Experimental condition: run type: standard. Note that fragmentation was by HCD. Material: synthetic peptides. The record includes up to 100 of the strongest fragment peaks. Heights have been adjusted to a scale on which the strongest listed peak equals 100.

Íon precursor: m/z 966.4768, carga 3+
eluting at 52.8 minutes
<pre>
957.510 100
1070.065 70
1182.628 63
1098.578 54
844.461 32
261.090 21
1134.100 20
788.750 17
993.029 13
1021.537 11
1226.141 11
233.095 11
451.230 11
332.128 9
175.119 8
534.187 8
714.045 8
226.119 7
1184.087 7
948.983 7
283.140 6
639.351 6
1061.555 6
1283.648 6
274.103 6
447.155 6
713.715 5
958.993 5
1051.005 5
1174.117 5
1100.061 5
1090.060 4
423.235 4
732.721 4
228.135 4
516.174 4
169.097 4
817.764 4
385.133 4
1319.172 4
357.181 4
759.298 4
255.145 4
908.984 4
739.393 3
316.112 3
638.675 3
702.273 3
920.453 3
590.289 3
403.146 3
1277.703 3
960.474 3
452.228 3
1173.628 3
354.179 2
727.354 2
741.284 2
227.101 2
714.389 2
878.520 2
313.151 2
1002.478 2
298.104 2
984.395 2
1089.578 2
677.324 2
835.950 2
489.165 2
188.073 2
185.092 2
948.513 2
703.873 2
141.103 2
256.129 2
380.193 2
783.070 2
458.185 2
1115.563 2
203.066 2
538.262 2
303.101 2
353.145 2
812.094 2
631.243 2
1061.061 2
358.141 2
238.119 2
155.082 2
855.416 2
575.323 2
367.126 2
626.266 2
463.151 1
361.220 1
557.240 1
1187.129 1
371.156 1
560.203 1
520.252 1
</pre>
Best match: MEADSPAGPGAPEPLAEGAAAEFSSLLRR
Probability: 0.99
Molecular formula: C124H197N35O43S
Precursor error: +2.1 ppm
Intensity explained: 79%
Neutral mass: 2896.409 Da
Residues whose order the peaks leave open: M1-E2, P14-L15, G18-A19, A20-E22, F23-R28
Peaks accounted for: int. PA-CO (141.103), int. GP (155.082), int. PA (169.097), y1 (175.119), int. SP (185.092), int. DS (203.066), int. PAG (226.119), int. PE (227.101), a2 (233.095), int. SPA-H2O (238.119), int. SPA (256.129), b2 (261.090), int. ADS (274.103), int. AGPG (283.140), int. EAD-H2O (298.104), int. SPAG (313.151), int. EAD (316.112), b3 (332.128), int. ADSP (371.156), int. PAGPG (380.193), int. EADS (403.146), b4 (447.155), int. PAGPGA (451.230), b5-H2O (516.174), b5 (534.187), y10++ (575.323), b6 (631.243), y12++ (639.351), b7 (702.273), y13++ (703.873), y14++ (739.393), b8-H2O (741.284), b8 (759.298), y16-NH3++ (835.950), y16++ (844.461), y7 (878.520), y17++ (908.984), y18-H2O++ (948.513), y18++ (957.510), p-H2O+++ (960.474), y19++ (993.029), y20++ (1021.537), y21-H2O++ (1061.061), y21++ (1070.065), y22-H2O++ (1089.578), y22-NH3++ (1090.060), y22++ (1098.578), y23++ (1134.100), y24-NH3++ (1174.117), y24++ (1182.628), y25++ (1226.141), y12 (1277.703), y26++ (1283.648), y27++ (1319.172)